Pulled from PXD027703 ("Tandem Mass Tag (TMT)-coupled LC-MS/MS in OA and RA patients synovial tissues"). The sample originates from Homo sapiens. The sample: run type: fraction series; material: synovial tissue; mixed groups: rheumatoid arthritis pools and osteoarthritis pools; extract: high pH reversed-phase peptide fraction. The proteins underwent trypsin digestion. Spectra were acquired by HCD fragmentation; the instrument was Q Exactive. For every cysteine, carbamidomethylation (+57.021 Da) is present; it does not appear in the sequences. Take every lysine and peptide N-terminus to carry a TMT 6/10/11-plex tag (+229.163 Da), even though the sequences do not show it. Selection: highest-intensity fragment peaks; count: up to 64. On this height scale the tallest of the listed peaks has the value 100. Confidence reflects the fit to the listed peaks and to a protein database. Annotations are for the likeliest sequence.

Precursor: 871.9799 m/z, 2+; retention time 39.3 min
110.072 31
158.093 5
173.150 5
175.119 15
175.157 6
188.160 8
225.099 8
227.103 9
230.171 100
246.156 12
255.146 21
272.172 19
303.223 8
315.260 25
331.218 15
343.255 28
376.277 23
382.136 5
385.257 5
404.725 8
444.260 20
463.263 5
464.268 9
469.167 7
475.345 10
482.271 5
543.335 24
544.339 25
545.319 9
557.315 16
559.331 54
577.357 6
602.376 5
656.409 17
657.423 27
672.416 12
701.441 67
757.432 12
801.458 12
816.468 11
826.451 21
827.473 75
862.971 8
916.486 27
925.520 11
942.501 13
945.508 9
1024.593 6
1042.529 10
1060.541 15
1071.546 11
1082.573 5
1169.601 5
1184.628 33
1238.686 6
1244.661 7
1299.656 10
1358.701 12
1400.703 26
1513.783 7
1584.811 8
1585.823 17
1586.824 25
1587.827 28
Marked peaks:
175.119  y1
272.172  y2
385.257  y3
827.473  y8
942.501  y9
1071.546  y10
1184.628  y11
1299.656  y12
1400.703  y13
343.255  b1
559.331  b3
672.416  b4
801.458  b5
916.486  b6
1060.541  b8
1244.661  b10
1358.701  b11
158.093  y1-NH3
255.146  y2-NH3
482.271  y4-NH3
1042.529  b8-H2O
315.260  a1
862.971  parent-H2O^2
230.171  whole tag
Top hit: ITDIEN(deam)GSLANIPR (near certain)
Modified residues: deamidation on N6; Calculated mass: 1741.9413 Da; Share of listed intensity explained: 50%; Bond coverage: 11 of 13; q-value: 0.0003; Protein match: Asporin (ASPN, Q9BXN1); Residues: 277-290; Measured neutral mass: 1741.945 Da